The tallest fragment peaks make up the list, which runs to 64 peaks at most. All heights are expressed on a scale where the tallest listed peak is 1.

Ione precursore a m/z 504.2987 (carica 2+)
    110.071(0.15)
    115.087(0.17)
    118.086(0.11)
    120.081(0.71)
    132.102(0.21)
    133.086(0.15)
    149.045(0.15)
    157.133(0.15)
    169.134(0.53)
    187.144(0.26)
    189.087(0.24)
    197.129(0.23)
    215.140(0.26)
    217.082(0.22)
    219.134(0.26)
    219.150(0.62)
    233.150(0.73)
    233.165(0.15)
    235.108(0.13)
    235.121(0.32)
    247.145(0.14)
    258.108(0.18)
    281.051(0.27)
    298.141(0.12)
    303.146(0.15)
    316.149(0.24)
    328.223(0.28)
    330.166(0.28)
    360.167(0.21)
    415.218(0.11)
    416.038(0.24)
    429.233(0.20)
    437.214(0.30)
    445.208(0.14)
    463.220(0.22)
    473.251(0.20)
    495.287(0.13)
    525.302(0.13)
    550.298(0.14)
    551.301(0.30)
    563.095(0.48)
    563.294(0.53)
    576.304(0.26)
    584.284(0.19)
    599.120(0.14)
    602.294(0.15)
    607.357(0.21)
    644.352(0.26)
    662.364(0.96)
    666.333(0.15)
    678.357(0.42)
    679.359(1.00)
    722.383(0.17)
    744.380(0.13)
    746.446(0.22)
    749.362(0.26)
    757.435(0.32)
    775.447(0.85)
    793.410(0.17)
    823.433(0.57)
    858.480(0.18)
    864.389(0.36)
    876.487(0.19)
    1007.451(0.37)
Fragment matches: {"y(1) +L": 132.102, "y(2) +T": 233.150, "b(2) +HP": 235.121, "b(5) +SQL": 563.294, "b(6) +V": 662.364, "b(7) +L": 775.447, "b(8) +T": 876.487, "y(2)-H2O": 215.140, "y(3)-H2O": 328.223, "b(6)-H2O": 644.352, "b(7)-H2O": 757.435, "b(8)-H2O": 858.480, "int. PSQLV": 525.302, "imm H": 110.071}
Plausible peptides:
- HPSQLVLTL, probability 99%
Molecular formula: C46H78N12O13
Matched intensity: 29%
Bond coverage: 5 of 8
From protein: Calsyntenin-1 (CLSTN1, O94985)
Residues: 582-590
Taxon: Homo sapiens
Observed mass: 1006.583 Da
Apparently also in the isolation window: AADFEIGHF, charge 2, m/z 503.74; its peaks: b(3) 258.108, y(2) 303.146, y(3) 360.167, y(4) 473.251, y(5) 602.294, y(6) 749.362, y(7) 864.389

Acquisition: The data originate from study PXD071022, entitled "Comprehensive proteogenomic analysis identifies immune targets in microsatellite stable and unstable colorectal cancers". The sample was obtained from Homo sapiens. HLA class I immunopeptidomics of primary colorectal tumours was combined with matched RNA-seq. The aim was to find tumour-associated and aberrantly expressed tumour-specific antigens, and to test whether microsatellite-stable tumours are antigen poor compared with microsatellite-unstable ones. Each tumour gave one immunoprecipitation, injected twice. Recorded for this sample: material: primary tumor tissue (rectum); clinical group: rectum adenocarcinoma; extract: HLA class I peptides (W6/32 immunoprecipitation). These are peptides measured without any protease digest. Mass spectrometer used: Orbitrap Ascend.